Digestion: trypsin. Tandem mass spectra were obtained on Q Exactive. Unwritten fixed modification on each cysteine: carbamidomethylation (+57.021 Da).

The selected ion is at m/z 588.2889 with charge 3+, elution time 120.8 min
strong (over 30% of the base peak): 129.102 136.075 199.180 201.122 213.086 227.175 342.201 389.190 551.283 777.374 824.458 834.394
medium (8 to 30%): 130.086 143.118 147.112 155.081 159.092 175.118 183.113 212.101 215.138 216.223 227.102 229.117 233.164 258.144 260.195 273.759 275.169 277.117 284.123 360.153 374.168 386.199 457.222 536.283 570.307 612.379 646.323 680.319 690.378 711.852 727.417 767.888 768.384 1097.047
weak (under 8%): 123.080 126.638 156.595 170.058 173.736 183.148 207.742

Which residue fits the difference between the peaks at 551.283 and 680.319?
The match is glutamate (E): gap 129.036, residue mass 129.043.

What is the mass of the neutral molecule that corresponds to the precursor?
Neutral mass: 1761.845 Da; formula: (m/z − 1.00728) × 3.

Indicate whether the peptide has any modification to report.
No, there is none to report.

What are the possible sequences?
1) IIDLDPDFGPEFEQK: 99%

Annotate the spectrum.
[(147.11, "y1+"), (275.17, "y2+"), (551.28, "y4+"), (680.32, "y5+"), (777.37, "y6+"), (389.19, "y6++"), (834.39, "y7+"), (227.18, "b2+"), (342.20, "b3+"), (570.31, "b5+"), (129.10, "y1-H2O+"), (130.09, "y1-NH3+"), (258.14, "y2-NH3+"), (386.20, "y3-H2O+"), (199.18, "a2+"), (155.08, "int(GP)"), (201.12, "int(ID-CO)"), (213.09, "int(DP)"), (227.10, "int(PE)"), (229.12, "int(ID)"), (277.12, "int(EF)"), (284.12, "int(GPE)"), (360.15, "int(PDF)"), (374.17, "int(PEF)")]